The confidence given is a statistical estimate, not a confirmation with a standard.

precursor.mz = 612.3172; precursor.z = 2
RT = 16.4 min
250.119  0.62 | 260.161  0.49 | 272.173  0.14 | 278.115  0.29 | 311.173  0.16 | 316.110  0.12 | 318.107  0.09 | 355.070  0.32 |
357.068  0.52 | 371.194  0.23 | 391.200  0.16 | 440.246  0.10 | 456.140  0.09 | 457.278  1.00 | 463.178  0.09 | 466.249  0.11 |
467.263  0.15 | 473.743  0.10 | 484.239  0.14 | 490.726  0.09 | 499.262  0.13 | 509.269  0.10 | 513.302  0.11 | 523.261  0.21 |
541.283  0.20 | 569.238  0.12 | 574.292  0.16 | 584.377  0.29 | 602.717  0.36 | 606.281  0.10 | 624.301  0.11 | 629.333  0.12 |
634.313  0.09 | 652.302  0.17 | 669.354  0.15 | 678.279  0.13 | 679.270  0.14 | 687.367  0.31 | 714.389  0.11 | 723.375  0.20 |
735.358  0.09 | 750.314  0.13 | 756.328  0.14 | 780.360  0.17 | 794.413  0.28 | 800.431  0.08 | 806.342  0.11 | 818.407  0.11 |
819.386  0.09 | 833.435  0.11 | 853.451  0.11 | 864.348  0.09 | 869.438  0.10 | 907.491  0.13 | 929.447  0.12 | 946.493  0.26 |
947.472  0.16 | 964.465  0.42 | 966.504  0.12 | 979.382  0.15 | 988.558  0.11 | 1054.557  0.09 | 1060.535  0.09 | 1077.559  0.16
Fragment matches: 250.119 -> a2; 260.161 -> y2; 964.465 -> b8; 278.115 -> b2; 371.194 -> y3-NH3; 1077.559 -> b9; 391.200 -> b3; 818.407 -> b7-H2O; 833.435 -> y7; 473.743 -> b8-H2O++; 819.386 -> b7-NH3; 735.358 -> b6; 634.313 -> b5; 1060.535 -> b9-NH3
Peptide call: NYLKDTTQIQ
Probability correct: 0.99
Also possible: n/a
PTMs: none; Formula: C53H86N14O19; Calculated mass: 1222.6194 Da; Source protein: ABC-three component systems C-terminal domain-containing protein (MXAN_1904, Q1DB24); Position in protein: 227-236; Peptide ends: one end was not made by the enzyme; Residues the ladder does not order: N1-Y2, K4-D5, T7-Q8

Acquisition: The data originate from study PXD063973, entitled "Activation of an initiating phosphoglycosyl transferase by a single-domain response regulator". In terms of species, the sample is from Myxococcus xanthus DK 1622. Sample conditions: strain: DK1622 background; material: cells. Protein cleavage by trypsin. Fragmentation was carried out by HCD, with Orbitrap Exploris 480 as the instrument.